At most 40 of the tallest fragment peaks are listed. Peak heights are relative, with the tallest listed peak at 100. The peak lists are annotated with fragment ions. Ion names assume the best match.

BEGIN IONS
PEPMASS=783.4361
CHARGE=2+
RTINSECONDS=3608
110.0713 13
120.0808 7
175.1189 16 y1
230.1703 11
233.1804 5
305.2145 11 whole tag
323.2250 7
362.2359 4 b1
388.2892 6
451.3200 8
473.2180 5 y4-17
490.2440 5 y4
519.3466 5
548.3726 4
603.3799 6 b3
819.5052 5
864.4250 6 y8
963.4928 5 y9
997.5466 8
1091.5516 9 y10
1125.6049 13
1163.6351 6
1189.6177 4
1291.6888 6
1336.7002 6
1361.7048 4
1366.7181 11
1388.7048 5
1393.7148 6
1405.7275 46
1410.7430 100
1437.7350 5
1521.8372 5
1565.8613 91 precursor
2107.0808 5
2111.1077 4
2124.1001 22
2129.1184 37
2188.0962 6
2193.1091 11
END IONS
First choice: [+304.2071]-GIQVTATTPSMR 90%
Modified residues: a TMTpro tag on the N-terminus
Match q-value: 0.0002
Neutral mass: 1564.858 Da
Residues whose order the peaks leave open: T5-T8, P9-M11

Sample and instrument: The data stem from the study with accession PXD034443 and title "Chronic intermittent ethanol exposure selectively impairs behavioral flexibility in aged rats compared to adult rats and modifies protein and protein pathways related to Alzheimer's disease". Sample origin: Rattus norvegicus. Sample conditions: material: hippocampus; time: young adult (8 weeks old at start); tmt mix: ethanol gavage and water gavage rats; fraction: 6. For digestion, trypsin was used. These spectra were measured on Q Exactive HF.